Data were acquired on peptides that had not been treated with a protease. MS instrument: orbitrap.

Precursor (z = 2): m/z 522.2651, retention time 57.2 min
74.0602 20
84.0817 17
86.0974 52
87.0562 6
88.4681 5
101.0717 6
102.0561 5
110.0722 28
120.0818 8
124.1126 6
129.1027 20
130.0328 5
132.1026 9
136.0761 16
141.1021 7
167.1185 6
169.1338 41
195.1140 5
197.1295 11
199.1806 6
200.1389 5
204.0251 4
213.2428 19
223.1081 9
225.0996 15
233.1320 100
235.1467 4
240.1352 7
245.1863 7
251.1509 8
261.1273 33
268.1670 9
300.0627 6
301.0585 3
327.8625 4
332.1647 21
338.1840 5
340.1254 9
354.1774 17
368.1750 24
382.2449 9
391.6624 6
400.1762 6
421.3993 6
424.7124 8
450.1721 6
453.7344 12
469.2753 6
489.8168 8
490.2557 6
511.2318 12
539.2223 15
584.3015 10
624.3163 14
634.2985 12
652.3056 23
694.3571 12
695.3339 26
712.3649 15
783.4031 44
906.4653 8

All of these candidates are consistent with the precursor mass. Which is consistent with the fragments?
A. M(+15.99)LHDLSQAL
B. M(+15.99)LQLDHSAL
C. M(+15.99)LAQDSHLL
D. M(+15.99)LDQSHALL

C = M(+15.99)LAQDSHLL. The b and y ions that match come to 3 for A, 3 for B, 11 for C and 5 for D.

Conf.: very strong
Fragment ions: 233.1320 [a2]; 86.0974 [immonium L/I]; 783.4031 [y7]; 261.1273 [b2]; 110.0722 [immonium H]; 695.3339 [y6-NH3]; 332.1647 [b3]; 712.3649 [y6]; 225.0996 [internal SH]; 694.3571 [y6-H2O]; 197.1295 [b2-CH4SO]; 584.3015 [y5]; 340.1254 [internal DSH]; 268.1670 [b3-CH4SO]; 382.2449 [y3]; 132.1026 [y1]; 251.1509 [internal HL]; 245.1863 [y2]; 101.0717 [immonium Q]; 469.2753 [y4]; 391.6624 [b7-NH3²⁺]; 400.1762 [b7²⁺]; 338.1840 [internal SHL]; 235.1467 [y4²⁺]